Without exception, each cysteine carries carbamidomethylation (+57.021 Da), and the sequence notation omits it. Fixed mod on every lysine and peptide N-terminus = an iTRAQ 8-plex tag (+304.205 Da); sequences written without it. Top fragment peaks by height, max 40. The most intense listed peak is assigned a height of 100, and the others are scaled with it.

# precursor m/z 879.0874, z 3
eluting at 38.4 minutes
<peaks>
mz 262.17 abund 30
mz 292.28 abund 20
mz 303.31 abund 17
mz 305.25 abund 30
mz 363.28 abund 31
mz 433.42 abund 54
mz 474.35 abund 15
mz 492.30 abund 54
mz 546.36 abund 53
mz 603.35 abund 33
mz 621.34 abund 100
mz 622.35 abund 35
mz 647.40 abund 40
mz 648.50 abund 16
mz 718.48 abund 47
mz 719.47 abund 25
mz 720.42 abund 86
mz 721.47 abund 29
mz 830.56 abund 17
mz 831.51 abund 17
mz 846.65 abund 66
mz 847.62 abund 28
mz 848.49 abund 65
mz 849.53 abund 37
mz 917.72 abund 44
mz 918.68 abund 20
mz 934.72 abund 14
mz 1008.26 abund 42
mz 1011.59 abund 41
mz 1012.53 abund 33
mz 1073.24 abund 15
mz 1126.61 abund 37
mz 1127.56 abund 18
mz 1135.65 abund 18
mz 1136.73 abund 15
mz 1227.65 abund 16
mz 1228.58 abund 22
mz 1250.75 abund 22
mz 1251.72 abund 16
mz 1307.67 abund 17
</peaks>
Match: QITAQAW(diox)DGTTDYQVEETSR
Estimated confidence: fairly confident
Next best: none
Chemical formula: C104[13C]7H171N30[15N]O43; Calculated monoisotopic mass: 2634.2352 Da; Intensity explained: 91%; Backbone bonds with an ion: 18 of 19; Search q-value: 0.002; Source protein: 17S U2 SnRNP complex component HTATSF1 (Htatsf1, A6KSQ2); Neutral mass: 2634.240 Da; Order not shown by the fragments: S19-R20
Peak annotations: y5 = 621.34, y6 = 720.42, b5 = 846.65, y7 = 848.49, y4 = 492.30, b1 = 433.42, b2 = 546.36, b4 = 718.48, b6 = 917.72, b15^2+ = 1008.26, y8 = 1011.59, b3 = 647.40, y9 = 1126.61, y7 isotope = 849.53, y5 isotope = 622.35, y5-18 = 603.35, y8 isotope = 1012.53, y3 = 363.28, y2 = 262.17, y6 isotope = 721.47, b5 isotope = 847.62, b4 isotope = 719.47, b8 = 1250.75, b6 isotope = 918.68, y9 isotope = 1127.56, b7 = 1135.65, y7-17 = 831.51, y7-18 = 830.56, b9 = 1307.67, y10 = 1227.65, b8 isotope = 1251.72, b3 isotope = 648.50, y4-18 = 474.35, b7 isotope = 1136.73

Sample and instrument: The sample is from Rattus rattus. Conditions of this sample: material: INS-1E insulinoma cells; strain: INS-1E. Digestion of the proteins employed trypsin. Instrument: LTQ Orbitrap Velos; fragmentation: CID. The fragment scans are low resolution (about ±0.5 m/z).